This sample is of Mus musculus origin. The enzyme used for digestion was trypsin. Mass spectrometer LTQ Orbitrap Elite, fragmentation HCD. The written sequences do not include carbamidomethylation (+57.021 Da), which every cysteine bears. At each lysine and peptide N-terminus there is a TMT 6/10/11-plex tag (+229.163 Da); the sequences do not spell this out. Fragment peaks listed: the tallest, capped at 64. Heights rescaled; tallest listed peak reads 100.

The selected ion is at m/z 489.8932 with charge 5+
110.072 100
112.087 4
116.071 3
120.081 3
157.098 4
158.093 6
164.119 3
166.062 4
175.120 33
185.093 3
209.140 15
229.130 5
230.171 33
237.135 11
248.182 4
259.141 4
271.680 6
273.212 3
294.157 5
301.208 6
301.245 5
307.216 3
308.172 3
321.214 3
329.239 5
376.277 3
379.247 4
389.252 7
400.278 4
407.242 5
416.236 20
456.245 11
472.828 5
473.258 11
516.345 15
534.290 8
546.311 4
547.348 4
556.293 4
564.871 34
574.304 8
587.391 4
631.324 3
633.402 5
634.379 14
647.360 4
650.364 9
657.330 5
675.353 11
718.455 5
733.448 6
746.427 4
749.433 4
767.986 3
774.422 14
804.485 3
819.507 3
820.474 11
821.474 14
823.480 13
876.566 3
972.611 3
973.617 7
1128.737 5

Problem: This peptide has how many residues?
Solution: Peptide length = 19 residues.

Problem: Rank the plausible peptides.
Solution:
1) AN[Deamidated]GTTVHVGIHPSKVVITR	very high

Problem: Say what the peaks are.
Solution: {"imm H": 110.072, "imm R-NH3": 112.087, "int. VG": 157.098, "y1-NH3+": 158.093, "y1+": 175.120, "int. PS": 185.093, "int. VH-CO": 209.140, "whole tag": 230.171, "int. VH": 237.135, "y2-NH3+": 259.141, "a1+": 273.212, "int. HVG": 294.157, "b1+": 301.208, "int. GIH": 308.172, "y3+": 389.252, "int. HVGI": 407.242, "b2+": 416.236, "b7++": 456.245, "y6++": 472.828, "b3+": 473.258, "y7++": 516.345, "b9++": 534.290, "a4+": 546.311, "b4-H2O+": 556.293, "y8++": 564.871, "b4+": 574.304, "y5+": 587.391, "y9++": 633.402, "a5+": 647.360, "b5+": 675.353, "y11++": 718.455, "a6+": 746.427, "y12++": 767.986, "b6+": 774.422, "y8+": 1128.737}

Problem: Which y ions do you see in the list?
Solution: y1, y3, y5, y6, y7, y8, y9, y11 and y12.

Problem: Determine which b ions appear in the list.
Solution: b1, b2, b3, b4, b5, b6, b7 and b9.